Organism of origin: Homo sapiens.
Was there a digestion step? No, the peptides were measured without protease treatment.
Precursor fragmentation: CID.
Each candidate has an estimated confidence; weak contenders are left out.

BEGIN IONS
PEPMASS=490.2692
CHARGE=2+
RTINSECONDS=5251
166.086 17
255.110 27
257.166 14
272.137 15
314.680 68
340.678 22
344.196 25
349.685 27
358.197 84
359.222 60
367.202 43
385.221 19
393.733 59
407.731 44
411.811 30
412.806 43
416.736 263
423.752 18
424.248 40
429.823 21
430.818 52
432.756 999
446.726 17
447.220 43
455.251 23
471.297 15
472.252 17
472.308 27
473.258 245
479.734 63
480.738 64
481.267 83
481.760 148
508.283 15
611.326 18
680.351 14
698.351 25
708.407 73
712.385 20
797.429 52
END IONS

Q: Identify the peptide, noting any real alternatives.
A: DRSLRSVF, 99%

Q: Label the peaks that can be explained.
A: 166.086: y1+, 508.283: y4+, 708.407: y6+, 432.756: y7++, 272.137: b2+, 472.252: b4+, 314.680: b5++, 358.197: b6++, 407.731: b7++, 423.752: y7-H2O++, 424.248: y7-NH3++, 255.110: b2-NH3+, 611.326: b5-NH3+, 349.685: b6-NH3++, 797.429: b7-NH3+, 481.267: p-H2O++, 481.760: p-NH3++

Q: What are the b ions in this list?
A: b2, b4, b5, b6 and b7.

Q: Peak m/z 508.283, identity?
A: The ion observed at m/z 508.283 is y4+. It represents the last 4 residues (RSVF), charge 1+.